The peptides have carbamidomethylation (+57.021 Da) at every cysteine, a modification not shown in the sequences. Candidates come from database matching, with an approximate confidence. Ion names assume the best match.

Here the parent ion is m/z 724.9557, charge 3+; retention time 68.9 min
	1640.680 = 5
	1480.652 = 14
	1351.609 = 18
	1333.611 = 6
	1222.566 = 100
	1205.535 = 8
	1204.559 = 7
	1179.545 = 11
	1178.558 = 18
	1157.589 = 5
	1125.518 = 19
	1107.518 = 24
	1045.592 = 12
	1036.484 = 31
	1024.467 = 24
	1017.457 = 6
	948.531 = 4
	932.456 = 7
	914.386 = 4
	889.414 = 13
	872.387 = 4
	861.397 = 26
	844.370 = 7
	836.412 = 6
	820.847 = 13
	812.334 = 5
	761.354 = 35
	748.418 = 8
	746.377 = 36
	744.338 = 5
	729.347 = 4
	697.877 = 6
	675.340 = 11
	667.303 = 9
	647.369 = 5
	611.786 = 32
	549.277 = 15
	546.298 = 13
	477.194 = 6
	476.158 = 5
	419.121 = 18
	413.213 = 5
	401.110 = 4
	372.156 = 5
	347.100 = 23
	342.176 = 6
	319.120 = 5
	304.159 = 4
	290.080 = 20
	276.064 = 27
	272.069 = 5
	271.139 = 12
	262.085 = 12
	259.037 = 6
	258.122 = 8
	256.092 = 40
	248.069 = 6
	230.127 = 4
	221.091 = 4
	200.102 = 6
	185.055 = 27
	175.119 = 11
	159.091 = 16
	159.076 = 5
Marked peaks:
m/z 159.091: immonium W
m/z 175.119: y1
m/z 230.127: AW-CO internal
m/z 248.069: a2
m/z 258.122: AW internal
m/z 276.064: b2
m/z 304.159: y2
m/z 347.100: b3
m/z 401.110: CEE-H2O internal
m/z 419.121: CEE internal
m/z 476.158: WCE internal
m/z 477.194: PTYD internal
m/z 546.298: y4
m/z 611.786: y10(2+)
m/z 667.303: y11-H2O(2+)
m/z 675.340: y5
m/z 729.347: y6-NH3
m/z 746.377: y6
m/z 812.334: y13-NH3(2+)
m/z 820.847: y13(2+)
m/z 844.370: y7-NH3
m/z 861.397: y7
m/z 1024.467: y8
m/z 1125.518: y9
m/z 1204.559: y10-H2O
m/z 1205.535: y10-NH3
m/z 1222.566: y10
m/z 1351.609: y11
m/z 1480.652: y12
m/z 1640.680: y13
Peptide: DCAWCEEPTYDAENKER (near certain, 99%)
Explained intensity: 56%; Backbone bonds with an ion: 14 of 16; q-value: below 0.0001; From protein: Integrin beta (MEDL_31186, A0A8S3SKP9); Location: 77-93; Observed mass: 2171.845 Da; Residues whose order the peaks leave open: D1-C2, N14-K15
Probably mixed in: ECNPSLTAITGGTK, charge 2, m/z 724.86; its peaks: b2 290.080, y7 647.369, y8 748.418, y10 948.531, y11 1045.592

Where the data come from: This one is from Mytilus edulis. The sample: material: digestive gland mitochondria; extract: phosphoprotein enrichment; treatment: normoxic control. The digestion used trypsin. Data were collected on Q Exactive.